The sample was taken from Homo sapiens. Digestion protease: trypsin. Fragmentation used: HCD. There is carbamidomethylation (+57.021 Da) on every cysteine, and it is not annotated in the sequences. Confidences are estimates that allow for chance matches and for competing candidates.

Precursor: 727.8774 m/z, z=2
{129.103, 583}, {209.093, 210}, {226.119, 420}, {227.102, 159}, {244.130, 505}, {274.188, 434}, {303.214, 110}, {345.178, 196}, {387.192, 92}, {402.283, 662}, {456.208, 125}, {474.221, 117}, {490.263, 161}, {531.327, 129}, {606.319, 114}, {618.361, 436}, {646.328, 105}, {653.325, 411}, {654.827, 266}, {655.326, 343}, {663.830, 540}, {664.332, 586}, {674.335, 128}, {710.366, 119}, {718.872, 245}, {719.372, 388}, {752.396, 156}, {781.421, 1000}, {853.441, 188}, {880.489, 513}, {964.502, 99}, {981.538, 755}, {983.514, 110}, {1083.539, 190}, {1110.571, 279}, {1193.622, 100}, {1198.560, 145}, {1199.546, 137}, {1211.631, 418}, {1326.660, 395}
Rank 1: KDTETVYSEVRK
Match probability: 99%
Alternatives: -
Chemical formula: C62H103N17O23
Monoisotopic mass: 1453.7413 Da
Precursor mass error: -0.7 ppm
Bond coverage: 11 of 11
From protein: Platelet endothelial cell adhesion molecule (PECAM1, P16284)
Position in protein: 707-718
Protein's organism: Homo sapiens
Precursor neutral mass: 1453.740 Da
Annotation: 129.103 -> y1-H2O+, 226.119 -> b2-H2O+, 227.102 -> b2-NH3+, 244.130 -> b2+, 303.214 -> y2+, 345.178 -> b3+, 402.283 -> y3+, 456.208 -> b4-H2O+, 474.221 -> b4+, 531.327 -> y4+, 606.319 -> y10++, 618.361 -> y5+, 654.827 -> b11++, 655.326 -> b11++ isotope, 663.830 -> y11++, 664.332 -> y11++ isotope, 674.335 -> b6+, 718.872 -> p-H2O++, 719.372 -> p-NH3++, 781.421 -> y6+, 880.489 -> y7+, 964.502 -> y8-NH3+, 981.538 -> y8+, 1110.571 -> y9+, 1193.622 -> y10-H2O+, 1211.631 -> y10+, 1326.660 -> y11+